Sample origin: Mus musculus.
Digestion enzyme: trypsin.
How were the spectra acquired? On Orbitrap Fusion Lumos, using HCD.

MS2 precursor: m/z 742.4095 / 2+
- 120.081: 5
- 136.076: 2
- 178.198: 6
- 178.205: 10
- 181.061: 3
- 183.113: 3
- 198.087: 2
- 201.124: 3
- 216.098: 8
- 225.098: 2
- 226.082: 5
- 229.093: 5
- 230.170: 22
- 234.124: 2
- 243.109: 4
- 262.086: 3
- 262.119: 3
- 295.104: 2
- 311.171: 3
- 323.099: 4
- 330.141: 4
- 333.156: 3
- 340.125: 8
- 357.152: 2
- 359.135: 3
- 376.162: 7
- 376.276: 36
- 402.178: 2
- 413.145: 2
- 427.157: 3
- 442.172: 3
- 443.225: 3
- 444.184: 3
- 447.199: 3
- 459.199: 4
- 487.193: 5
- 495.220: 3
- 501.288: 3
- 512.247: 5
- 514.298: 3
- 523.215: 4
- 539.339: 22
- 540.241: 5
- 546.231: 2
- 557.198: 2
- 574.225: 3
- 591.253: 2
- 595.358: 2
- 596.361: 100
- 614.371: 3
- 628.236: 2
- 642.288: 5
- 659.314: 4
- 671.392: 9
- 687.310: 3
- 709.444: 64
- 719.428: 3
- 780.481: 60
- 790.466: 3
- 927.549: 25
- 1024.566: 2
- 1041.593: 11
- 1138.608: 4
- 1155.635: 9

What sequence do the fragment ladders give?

The uncharged mass of the precursor at m/z 742.4095 (2+) is 1482.804 Da.

y ions, from the C-terminus, starting at water plus a proton (19.018):
y1 376.276: +357.258 = K(+229.16)
y2 539.339: +163.063 = Y
y3 596.361: +57.022 = G
y4 709.444: +113.083 = L/I
y5 780.481: +71.037 = A
y6 927.549: +147.068 = F
y7 1041.593: +114.044 = N
y8 1155.635: +114.042 = N
Last y ion to MH+: 328.18 = a gap that this step does not resolve

The b-ion series, read from the N-terminus, with a start of 1.007 (one proton):
b2 201.124: +200.117 = a gap that fits L/I + S, or T + V (order open)
b4 443.225: +242.101 = a gap that fits N + Q (order open)

b 201.124 plus y 1155.635 differs from the neutral mass plus two protons by 128.06 = Q

Reading, N- to C-terminus: {200.117}QNNFALGYK[TMT6plex] (unresolved stretches are given as masses). Any L could be I.

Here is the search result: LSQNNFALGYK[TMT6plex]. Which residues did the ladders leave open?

LS accounts for the 200.117 gap (calc. 200.116).
The whole peptide comes to 1482.803 Da, against 1482.804 measured.

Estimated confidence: very high
Marked peaks:
m/z 596.361: y3
m/z 709.444: y4
m/z 780.481: y5
m/z 376.276: y1
m/z 927.549: y6
m/z 539.339: y2
m/z 230.170: cleaved tag
m/z 1041.593: y7
m/z 1155.635: y8
m/z 216.098: int. SQ
m/z 376.162: int. NNF
m/z 120.081: F immonium
m/z 540.241: b5-NH3
m/z 229.093: int. NN
m/z 243.109: int. QN
m/z 330.141: int. SQN
m/z 1138.608: y8-NH3
m/z 311.171: b3-H2O
m/z 183.113: b2-H2O
m/z 447.199: int. NNFA
m/z 262.119: int. NF
m/z 687.310: b6-NH3
m/z 443.225: b4
m/z 444.184: int. SQNN
m/z 333.156: int. NFA
m/z 201.124: b2
m/z 136.076: Y immonium
m/z 198.087: int. SQ-H2O
m/z 357.152: int. QNN
m/z 1024.566: y7-NH3
m/z 234.124: int. NF-CO